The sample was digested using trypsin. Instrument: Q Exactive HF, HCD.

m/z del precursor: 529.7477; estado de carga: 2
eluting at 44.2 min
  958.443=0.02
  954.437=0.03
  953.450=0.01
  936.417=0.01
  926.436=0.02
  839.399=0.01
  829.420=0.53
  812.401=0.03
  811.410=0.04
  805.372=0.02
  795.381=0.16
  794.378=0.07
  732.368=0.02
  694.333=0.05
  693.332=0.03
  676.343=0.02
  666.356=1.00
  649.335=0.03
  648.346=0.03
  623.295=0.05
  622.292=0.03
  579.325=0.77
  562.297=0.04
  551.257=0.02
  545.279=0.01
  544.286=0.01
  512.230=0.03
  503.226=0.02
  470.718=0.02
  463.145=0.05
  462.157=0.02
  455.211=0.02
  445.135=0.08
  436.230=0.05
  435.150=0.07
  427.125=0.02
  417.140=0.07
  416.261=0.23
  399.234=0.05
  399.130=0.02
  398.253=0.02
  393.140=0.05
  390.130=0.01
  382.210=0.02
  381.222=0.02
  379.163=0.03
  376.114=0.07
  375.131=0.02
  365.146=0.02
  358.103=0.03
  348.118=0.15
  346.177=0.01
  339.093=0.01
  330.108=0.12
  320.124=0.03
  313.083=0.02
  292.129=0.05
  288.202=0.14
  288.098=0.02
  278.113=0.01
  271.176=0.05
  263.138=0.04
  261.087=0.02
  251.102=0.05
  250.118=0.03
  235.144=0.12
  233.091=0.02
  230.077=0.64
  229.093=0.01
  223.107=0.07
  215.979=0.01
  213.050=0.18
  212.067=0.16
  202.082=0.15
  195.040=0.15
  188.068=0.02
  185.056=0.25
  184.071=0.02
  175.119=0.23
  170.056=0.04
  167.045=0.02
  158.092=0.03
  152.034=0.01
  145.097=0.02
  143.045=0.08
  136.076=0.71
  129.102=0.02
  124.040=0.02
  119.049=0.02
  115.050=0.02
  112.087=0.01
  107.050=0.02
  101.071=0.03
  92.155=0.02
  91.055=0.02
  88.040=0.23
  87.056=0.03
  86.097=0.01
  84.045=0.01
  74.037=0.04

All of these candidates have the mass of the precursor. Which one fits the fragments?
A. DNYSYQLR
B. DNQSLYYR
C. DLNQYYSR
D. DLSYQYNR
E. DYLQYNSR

DNYSYQLR, listed as A. Match counts for b and y ions: 8 for A, 3 for B, 1 for C, 1 for D and 1 for E.

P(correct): 0.99
Identified fragments: y5 = 666.356, y4 = 579.325, immonium Y = 136.076, b2 = 230.077, y6 = 829.420, y1 = 175.119, a1 = 88.040, y3 = 416.261, b2-NH3 = 213.050, b2-H2O = 212.067, a2 = 202.082, y2 = 288.202, b3-NH3 = 376.114, YS-CO internal = 223.107, b4-NH3 = 463.145, b3 = 393.140, y3-NH3 = 399.234, YS internal = 251.102, y2-NH3 = 271.176, YQ internal = 292.129, y4-NH3 = 562.297, y6-H2O = 811.410, NY-CO internal = 250.118, y5-NH3 = 649.335, y1-NH3 = 158.092, y5-H2O = 648.346, SYQ internal = 379.163, immonium Q = 101.071, immonium N = 87.056, y6-NH3 = 812.401, b4-H2O = 462.157, YS-H2O internal = 233.091, a3 = 365.146, b3-H2O = 375.131, y3-H2O = 398.253, y7-NH3 = 926.436, immonium R-NH3 = 112.087, immonium Q-NH3 = 84.045, immonium L/I = 86.097, NY internal = 278.113
Likely also present: VYTAADFNR [z=2] - b2 = 263.138, y3 = 436.230, y4 = 551.257, y5 = 622.292, y6 = 693.332, y7 = 794.378